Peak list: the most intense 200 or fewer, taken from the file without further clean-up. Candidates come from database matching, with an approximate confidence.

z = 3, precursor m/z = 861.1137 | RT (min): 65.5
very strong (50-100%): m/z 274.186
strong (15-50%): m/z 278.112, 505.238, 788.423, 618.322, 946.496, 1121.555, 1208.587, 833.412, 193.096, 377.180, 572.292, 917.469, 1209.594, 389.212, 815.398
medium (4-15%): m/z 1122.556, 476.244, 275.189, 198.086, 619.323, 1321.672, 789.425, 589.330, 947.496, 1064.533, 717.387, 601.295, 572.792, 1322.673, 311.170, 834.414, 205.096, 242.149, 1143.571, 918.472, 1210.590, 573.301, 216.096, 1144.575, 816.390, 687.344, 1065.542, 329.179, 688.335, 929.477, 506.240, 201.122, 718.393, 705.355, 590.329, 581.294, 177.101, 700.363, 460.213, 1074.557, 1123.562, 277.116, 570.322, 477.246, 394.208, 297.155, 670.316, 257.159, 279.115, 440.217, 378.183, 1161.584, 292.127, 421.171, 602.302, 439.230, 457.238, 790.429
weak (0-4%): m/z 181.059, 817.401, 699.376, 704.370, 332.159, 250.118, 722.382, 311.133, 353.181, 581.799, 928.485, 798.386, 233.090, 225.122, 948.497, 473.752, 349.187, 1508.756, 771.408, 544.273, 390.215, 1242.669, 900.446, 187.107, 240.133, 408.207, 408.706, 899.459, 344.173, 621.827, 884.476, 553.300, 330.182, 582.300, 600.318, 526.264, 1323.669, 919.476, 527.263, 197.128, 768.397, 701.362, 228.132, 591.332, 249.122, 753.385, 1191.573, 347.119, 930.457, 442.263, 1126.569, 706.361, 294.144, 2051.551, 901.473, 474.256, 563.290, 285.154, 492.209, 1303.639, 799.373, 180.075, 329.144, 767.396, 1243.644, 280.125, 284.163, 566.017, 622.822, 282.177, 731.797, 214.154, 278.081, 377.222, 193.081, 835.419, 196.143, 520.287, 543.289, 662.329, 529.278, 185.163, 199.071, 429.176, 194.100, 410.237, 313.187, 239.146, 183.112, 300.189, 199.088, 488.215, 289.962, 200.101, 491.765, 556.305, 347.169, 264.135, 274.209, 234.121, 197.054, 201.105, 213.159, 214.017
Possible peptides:
1) [+57.0215]-YGVQLSQIQSVISGFEAQLSDVR, moderate
Fragment ions: y2 at 274.186, y3 at 389.212, y4 at 476.244, y5 at 589.330, y6 at 717.387, y7 at 788.423, y8 at 917.469, y9 at 1064.533, y10 at 1121.555, y11 at 1208.587, y12 at 1321.672, b2 at 278.112, b3 at 377.180, b4 at 505.238, b5 at 618.322, b6 at 705.355, b7 at 833.412, b8 at 946.496, b9 at 1074.557, b10 at 1161.584, y2-NH3 at 257.159, y6-H2O at 699.376, y6-NH3 at 700.363, y8-H2O at 899.459, y8-NH3 at 900.446, b4-NH3 at 488.215, b5-NH3 at 601.295, b6-H2O at 687.344, b7-H2O at 815.398, b7-NH3 at 816.390, b8-H2O at 928.485, b8-NH3 at 929.477, b10-H2O at 1143.571, a1 at 193.096, a2 at 250.118, a3 at 349.187, a4 at 477.246, a5 at 590.329, internal GF-CO at 177.101, internal LS-H2O at 183.112, internal VI-CO at 185.163, internal SV at 187.107, internal SQ-H2O at 198.086, internal AQ at 200.101, internal LS at 201.122, internal GF at 205.096, internal VI at 213.159, internal QL-CO at 214.154, internal SQ at 216.096, internal VQ at 228.132, internal QL at 242.149, internal FE-CO at 249.122, internal FE at 277.116, internal GVQ at 285.154, internal SGF at 292.127, internal SVI at 300.189, internal EAQ-H2O at 311.133, internal QLS-H2O at 311.170, internal AQL at 313.187, internal EAQ at 329.144, internal QLS at 329.179, internal SGFE at 421.171, internal LSQI at 442.263, internal QLSQ at 457.238, a1 iso1 at 194.100, internal SQ-H2O iso1 at 199.088, y2 iso1 at 275.189, b2 iso1 at 279.115, internal QLS iso1 at 330.182, b3 iso1 at 378.183, y3 iso1 at 390.215, b4 iso1 at 506.240, a5 iso1 at 591.332, b5-NH3 iso1 at 602.302, b5 iso1 at 619.323, y6-NH3 iso1 at 701.362, b6 iso1 at 706.361, y6 iso1 at 718.393, y7 iso1 at 789.425, y7 iso2 at 790.429, b7 iso1 at 834.414, b7 iso2 at 835.419, y8 iso1 at 918.472, y8 iso2 at 919.476, b8 iso1 at 947.496, b8 iso2 at 948.497, y9 iso1 at 1065.542, y10 iso1 at 1122.556, y10 iso2 at 1123.562, b10-H2O iso1 at 1144.575, y11 iso1 at 1209.594, y11 iso2 at 1210.590, y12 iso1 at 1322.673, y12 iso2 at 1323.669

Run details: Recorded for this sample: genotype: wild type. Protease: trypsin. Fragmentation was carried out by HCD.